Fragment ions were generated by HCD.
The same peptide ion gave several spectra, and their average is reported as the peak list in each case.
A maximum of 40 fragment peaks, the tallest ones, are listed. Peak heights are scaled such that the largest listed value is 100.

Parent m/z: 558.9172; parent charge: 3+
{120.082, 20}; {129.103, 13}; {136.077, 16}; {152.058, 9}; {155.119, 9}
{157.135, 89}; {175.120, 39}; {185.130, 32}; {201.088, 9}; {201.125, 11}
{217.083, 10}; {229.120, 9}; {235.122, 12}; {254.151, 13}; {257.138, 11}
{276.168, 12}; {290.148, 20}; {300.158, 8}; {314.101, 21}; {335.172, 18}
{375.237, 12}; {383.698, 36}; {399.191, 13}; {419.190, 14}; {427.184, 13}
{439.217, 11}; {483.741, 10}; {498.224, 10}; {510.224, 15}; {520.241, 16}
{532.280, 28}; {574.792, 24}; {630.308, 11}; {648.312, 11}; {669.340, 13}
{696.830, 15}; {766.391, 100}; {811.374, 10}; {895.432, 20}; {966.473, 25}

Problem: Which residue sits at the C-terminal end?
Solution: R (arginine).

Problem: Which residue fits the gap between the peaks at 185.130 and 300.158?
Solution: For a gap of 115.028, the match is aspartate (D), with residue mass 115.027.

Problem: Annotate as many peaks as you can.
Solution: 175.120 [y(1)]; 290.148 [y(2)]; 419.190 [y(3)]; 532.280 [y(4)]; 669.340 [y(5)]; 335.172 [y(5)^2]; 766.391 [y(6)]; 383.698 [y(6)^2]; 895.432 [y(7)]; 966.473 [y(8)]; 483.741 [y(8)^2]; 185.130 [b(2)]; 300.158 [b(3)]; 439.217 [y(7)-18^2]; 574.792 [y(10)-98^2]; 696.830 [y(12)-98^2]; 498.224 [b(5)-98]; 157.135 [a(2)]; 201.088 [int. AE]; 201.125 [int. LD-28]; 229.120 [int. LD]; 235.122 [int. PH]

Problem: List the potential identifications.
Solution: ALDES[Phospho]LAEPHLEDR, probability 0.99

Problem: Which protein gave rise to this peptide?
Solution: Protein PML (Pml, Q60953), residues 605 to 618.

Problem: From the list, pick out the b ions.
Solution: b2 and b3.

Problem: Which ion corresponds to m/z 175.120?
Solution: It is y(1) at m/z 175.120: the last residue (R), charge 1+.

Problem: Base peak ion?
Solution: The signal at m/z 766.391 corresponds to y(6), namely the last 6 residues (PHLEDR), charge 1+.